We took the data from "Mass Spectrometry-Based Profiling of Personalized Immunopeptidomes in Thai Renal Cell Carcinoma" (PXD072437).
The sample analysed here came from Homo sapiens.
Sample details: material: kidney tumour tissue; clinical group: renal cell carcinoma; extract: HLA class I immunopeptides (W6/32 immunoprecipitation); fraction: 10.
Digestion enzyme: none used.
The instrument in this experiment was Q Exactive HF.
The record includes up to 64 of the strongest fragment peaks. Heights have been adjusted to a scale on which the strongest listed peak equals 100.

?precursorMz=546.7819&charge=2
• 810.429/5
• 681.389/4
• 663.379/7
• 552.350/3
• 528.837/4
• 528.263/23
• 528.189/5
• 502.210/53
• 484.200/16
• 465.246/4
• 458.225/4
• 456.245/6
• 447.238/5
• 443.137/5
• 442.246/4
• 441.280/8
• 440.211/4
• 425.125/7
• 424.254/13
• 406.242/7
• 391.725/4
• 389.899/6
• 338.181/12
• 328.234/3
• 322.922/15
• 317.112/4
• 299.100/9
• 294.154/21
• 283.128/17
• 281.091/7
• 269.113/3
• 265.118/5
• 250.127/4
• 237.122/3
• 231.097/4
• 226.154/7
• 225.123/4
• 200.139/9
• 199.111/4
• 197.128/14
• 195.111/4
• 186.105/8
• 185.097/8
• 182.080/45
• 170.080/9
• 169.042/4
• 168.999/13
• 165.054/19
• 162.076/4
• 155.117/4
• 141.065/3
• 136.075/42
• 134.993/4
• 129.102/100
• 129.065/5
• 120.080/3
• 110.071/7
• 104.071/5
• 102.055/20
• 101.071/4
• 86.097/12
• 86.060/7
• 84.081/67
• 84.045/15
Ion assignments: [(182.08, "y1"), (283.13, "y2"), (225.12, "b2"), (424.25, "b4"), (552.35, "b5"), (681.39, "b6"), (810.43, "b7"), (456.25, "b8(2+)"), (265.12, "y2-H2O"), (406.24, "b4-H2O"), (663.38, "b6-H2O"), (447.24, "b8-H2O(2+)"), (84.05, "a1"), (197.13, "a2"), (328.23, "int KAK"), (458.23, "int AKEE"), (84.08, "imm(K-NH3)"), (86.10, "imm(L/I)"), (101.07, "imm(Q)"), (102.06, "imm(E)"), (136.08, "imm(Y)")]
Interpretation: (pyro)-QLKAKEETY
Match probability: 99%
Modifications: cyclisation to pyroglutamate on the N-terminus; Calculated monoisotopic mass: 1091.5499 Da; Precursor mass error: -0.6 ppm; Explained intensity: 40%; Cleavages seen: 6 of 8; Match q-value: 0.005; Organism: Homo sapiens; Observed mass: 1091.549 Da; Order not shown by the fragments: Q1-L2, K3-A4